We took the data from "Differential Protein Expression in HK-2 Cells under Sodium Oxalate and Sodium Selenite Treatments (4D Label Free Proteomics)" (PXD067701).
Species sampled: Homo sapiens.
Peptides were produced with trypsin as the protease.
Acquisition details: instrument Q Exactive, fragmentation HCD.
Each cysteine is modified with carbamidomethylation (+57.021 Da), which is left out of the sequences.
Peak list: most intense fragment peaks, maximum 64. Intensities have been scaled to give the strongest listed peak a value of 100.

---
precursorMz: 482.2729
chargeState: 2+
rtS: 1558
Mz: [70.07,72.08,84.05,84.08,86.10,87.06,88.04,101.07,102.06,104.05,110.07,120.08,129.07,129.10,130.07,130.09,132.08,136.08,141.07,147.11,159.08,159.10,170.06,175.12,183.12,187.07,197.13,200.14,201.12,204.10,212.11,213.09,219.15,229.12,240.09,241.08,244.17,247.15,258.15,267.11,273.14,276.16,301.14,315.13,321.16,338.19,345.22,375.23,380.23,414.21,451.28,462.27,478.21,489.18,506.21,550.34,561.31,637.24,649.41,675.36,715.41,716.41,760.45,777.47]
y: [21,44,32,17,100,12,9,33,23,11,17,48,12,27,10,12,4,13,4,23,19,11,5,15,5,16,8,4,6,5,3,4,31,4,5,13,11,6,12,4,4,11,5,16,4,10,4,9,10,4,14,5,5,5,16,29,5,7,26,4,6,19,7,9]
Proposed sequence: DAQVVLYR (prob. 98%)
Formula: C43H70N12O13
Theoretical neutral mass: 962.5185 Da
Error: +13.2 ppm
Bond coverage: 6 of 7
Protein match: DNA-dependent protein kinase catalytic subunit (PRKDC, P78527)
Position in protein: 2766-2773
Protein's organism: Homo sapiens
Observed mass: 962.531 Da
Order not fixed by the main ion series: D1-A2
Fragment matches: 72.08 is immonium V, 84.05 is immonium Q-NH3, 86.10 is immonium L/I, 88.04 is a1, 101.07 is immonium Q, 136.08 is immonium Y, 159.08 is a2, 175.12 is y1, 187.07 is b2, 315.13 is b3, 321.16 is y2-NH3, 338.19 is y2, 414.21 is b4, 451.28 is y3, 550.34 is y4, 649.41 is y5, 760.45 is y6-NH3, 777.47 is y6